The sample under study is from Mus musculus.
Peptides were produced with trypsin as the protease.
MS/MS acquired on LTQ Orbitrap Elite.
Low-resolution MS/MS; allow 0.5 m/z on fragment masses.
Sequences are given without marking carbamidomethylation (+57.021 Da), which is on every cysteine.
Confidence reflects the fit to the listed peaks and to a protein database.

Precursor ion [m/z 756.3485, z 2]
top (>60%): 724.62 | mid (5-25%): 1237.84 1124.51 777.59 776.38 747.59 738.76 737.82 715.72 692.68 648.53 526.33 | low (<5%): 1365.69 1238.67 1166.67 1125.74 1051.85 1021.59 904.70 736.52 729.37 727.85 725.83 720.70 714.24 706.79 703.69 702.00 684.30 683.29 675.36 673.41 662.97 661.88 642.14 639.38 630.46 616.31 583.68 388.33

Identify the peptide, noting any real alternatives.
SEEDM[+15.9949]KGSEDLKK (very high)

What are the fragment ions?
y3 = 388.33, y9++ = 526.33, y11++ = 648.53, b6 = 736.52, parent-H2O++ = 747.59, y7 or b7-NH3 = 776.38, y8 = 904.70, b10 = 1124.51, y10 = 1166.67, b12 = 1365.69

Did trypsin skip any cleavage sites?
2 skipped, after K6 and K12.

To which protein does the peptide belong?
Myoglobin (Mb, P04247), residues 52 to 64.